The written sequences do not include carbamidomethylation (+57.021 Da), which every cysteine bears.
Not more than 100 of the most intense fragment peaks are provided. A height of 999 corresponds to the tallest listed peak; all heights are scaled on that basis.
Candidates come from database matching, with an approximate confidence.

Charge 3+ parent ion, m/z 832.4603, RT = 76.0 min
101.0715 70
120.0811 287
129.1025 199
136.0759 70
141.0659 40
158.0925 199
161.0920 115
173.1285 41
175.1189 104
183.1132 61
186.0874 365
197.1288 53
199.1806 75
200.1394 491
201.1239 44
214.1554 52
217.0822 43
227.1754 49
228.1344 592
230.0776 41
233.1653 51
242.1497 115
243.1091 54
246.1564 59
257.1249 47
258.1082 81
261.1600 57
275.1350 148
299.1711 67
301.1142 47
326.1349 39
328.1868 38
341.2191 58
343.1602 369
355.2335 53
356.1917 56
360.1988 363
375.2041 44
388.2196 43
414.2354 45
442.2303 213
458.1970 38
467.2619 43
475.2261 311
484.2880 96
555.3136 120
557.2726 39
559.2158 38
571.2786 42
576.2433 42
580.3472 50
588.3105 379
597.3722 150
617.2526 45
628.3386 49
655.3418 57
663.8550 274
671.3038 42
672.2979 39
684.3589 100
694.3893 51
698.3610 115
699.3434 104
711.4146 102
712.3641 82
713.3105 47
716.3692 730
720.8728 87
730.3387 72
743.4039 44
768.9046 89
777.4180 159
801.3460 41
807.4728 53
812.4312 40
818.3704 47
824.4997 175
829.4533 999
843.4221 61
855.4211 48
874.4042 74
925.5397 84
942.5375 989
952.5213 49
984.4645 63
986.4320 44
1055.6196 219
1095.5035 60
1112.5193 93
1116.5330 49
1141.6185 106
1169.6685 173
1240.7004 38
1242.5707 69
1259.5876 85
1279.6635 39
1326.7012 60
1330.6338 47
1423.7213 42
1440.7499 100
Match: KNQILNLTTDNANILLQIDNAR (99%)
Modifications: none
Chemical formula: C106H183N33O36
Calculated monoisotopic mass: 2494.3503 Da
Matched intensity: 75%
Bond coverage: 17 of 21
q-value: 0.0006
Protein: Keratin, type I cytoskeletal 10 (KRT10, P13645)
Protein's organism: Homo sapiens
Peptide ends: one end was not made by the enzyme
Order not fixed by the main ion series: K1-I4, T9-D10
Matched peaks:
ion	m/z
immonium Q	101.0715
y1-17	158.0925
y1	175.1189
internal NA	186.0874
internal IL-28	199.1806
internal LN-28	200.1394
internal QI-28	214.1554
internal TD	217.0822
internal IL	227.1754
internal LN	228.1344
internal DN	230.0776
internal QI	242.1497
internal NQ	243.1091
y2	246.1564
internal ANI	299.1711
internal DNA	301.1142
internal ILN	341.2191
internal IDN	343.1602
internal QIL	355.2335
internal NQI	356.1917
y3	360.1988
y4-17	458.1970
b4-17	467.2619
y4	475.2261
b4	484.2880
y5-17	571.2786
b5-17	580.3472
y5	588.3105
b5	597.3722
b11^2	628.3386
b12-17^2	655.3418
b12^2	663.8550
b6-17	694.3893
y6-18	698.3610
y6-17	699.3434
b6	711.4146
b13-17^2	712.3641
y6	716.3692
b13^2	720.8728
b14-17^2	768.9046
b14^2	777.4180
b7-17	807.4728
y7-17	812.4312
b7	824.4997
y7	829.4533
b8	925.5397
y8	942.5375
y9	1055.6196
b10	1141.6185
y10	1169.6685
y11	1240.7004
b12	1326.7012
b13-17	1423.7213
b13	1440.7499

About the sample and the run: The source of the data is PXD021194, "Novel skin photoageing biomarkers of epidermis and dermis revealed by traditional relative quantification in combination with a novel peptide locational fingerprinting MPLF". The sample was taken from Homo sapiens. Sample conditions: material: skin epidermis. Cleavage enzyme: trypsin. Spectra were acquired by HCD fragmentation; the instrument was Q Exactive.